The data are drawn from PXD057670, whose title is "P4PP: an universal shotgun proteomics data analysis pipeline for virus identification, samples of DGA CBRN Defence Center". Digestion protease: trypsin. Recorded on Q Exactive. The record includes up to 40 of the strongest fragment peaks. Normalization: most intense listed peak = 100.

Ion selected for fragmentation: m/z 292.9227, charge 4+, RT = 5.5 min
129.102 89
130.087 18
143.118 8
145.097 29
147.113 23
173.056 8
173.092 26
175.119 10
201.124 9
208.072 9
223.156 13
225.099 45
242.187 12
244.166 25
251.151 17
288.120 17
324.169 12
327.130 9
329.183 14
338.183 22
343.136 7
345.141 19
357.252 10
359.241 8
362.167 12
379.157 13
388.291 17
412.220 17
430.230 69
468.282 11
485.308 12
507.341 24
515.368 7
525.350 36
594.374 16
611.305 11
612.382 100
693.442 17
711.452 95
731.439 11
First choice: TADGIVSHLKK, probability 0.99
Molecular formula: C51H89N15O16 | Share of listed intensity explained: 72% | Backbone bonds with an ion: 8 of 10 | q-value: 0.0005 | Order taken from the database: T1-A2, L9-K10
Matched peaks: 612.382 (y5) | 711.452 (y6) | 129.102 (y1-H2O) | 225.099 (int SH) | 525.350 (y4) | 145.097 (a2) | 173.092 (b2) | 507.341 (y4-H2O) | 147.113 (y1) | 338.183 (int SHL) | 345.141 (b4) | 130.087 (y1-NH3) | 251.151 (int HL) | 388.291 (y3) | 693.442 (y6-H2O) | 288.120 (b3) | 594.374 (y5-H2O) | 223.156 (int HL-CO) | 324.169 (int VSH) | 242.187 (int LK) | 327.130 (b4-H2O) | 173.056 (int DG)